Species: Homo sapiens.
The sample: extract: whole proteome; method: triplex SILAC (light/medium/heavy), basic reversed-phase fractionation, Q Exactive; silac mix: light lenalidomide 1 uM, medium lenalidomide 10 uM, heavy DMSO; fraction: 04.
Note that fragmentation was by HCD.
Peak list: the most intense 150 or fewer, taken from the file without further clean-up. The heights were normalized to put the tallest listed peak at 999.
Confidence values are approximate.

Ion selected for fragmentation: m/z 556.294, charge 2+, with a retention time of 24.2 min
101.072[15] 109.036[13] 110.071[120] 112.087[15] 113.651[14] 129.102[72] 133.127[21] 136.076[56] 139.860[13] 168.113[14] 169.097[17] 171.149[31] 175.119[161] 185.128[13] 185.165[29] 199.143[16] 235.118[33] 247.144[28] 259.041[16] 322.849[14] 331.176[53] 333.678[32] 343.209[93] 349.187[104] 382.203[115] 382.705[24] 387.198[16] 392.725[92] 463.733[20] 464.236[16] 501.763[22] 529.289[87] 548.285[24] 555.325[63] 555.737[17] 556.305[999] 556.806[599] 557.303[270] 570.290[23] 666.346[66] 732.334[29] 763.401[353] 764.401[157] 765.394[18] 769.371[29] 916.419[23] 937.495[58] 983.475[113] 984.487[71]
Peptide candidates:
1. KGYPHWPAR, 99%
Mods: none
Calculated mass: 1110.5723 Da
Matched intensity: 41%
Backbone bonds with an ion: 7 of 8
Measured neutral mass: 1110.573 Da
Order not shown by the fragments: P7-A8
Peak labels: 110.071 [imm H], 112.087 [imm R-NH3], 136.076 [imm Y], 168.113 [b2-H2O], 169.097 [b2-NH3], 175.119 [y1], 235.118 [PH internal], 331.176 [b3-H2O], 333.678 [y5²⁺], 343.209 [y3], 349.187 [b3], 382.203 [y6²⁺], 382.705 [y6²⁺ isotope], 463.733 [y7²⁺], 464.236 [y7²⁺ isotope], 529.289 [y4], 666.346 [y5], 763.401 [y6], 764.401 [y6 isotope], 769.371 [b6], 983.475 [y8], 984.487 [y8 isotope]